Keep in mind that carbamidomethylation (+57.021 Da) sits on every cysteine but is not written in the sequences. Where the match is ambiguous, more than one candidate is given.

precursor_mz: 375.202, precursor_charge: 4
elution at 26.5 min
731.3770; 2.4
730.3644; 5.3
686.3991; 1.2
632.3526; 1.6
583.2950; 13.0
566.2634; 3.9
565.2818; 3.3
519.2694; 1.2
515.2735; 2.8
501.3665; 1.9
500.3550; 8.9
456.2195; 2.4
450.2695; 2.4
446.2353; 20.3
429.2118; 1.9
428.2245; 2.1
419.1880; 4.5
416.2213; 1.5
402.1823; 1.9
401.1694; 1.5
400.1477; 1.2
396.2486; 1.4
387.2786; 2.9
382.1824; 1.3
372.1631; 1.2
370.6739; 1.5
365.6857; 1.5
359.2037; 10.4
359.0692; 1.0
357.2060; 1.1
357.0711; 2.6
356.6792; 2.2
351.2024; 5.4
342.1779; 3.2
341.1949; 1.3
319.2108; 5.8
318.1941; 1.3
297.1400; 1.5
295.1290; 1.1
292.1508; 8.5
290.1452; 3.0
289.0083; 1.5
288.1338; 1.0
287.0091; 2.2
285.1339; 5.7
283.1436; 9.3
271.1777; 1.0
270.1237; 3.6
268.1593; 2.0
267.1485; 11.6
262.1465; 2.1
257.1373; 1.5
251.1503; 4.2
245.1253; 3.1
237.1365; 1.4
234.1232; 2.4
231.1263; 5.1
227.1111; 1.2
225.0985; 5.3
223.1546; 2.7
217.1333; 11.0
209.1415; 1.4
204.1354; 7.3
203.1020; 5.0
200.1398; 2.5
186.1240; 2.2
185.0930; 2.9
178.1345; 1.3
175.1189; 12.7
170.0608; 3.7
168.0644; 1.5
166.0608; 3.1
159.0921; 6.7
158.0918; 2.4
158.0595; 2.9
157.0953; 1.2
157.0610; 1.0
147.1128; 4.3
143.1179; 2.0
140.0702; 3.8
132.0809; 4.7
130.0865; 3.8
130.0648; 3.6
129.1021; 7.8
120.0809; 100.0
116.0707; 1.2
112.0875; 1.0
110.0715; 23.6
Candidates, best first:
1. TEWLD(-h2o)GKHVVFGK (25%)
2. TE(-h2o)WLDGKHVVFGK (10%)
3. other (65%)
Positional isomers that this scan does not fully resolve.
Precursor neutral mass: 1496.779 Da
Ion assignments for the first candidate: 147.1128 = y1, 204.1354 = y2, 351.2024 = y3, 450.2695 = y4, 686.3991 = y6, 129.1021 = y1-H2O, 130.0865 = y1-NH3, 186.1240 = y2-H2O, 203.1020 = a2, 429.2118 = EWL internal, 110.0715 = imm H, 120.0809 = imm F, 159.0921 = imm W

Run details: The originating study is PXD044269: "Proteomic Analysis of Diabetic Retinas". Sample organism: Mus musculus. The study asks how diabetes changes the retinal proteome and O-glycoproteome in mice. Retinas from streptozotocin-induced diabetic and vehicle-treated control mice were taken 12 weeks after injection and analysed by global GeLC-MS/MS proteomics, with a separate O-glycan enriched workflow. Sample details: strain: C57BL/6J; material: retina; extract: global proteome (no glycan enrichment). The proteins underwent trypsin digestion. Instrument: LTQ Orbitrap Velos, HCD.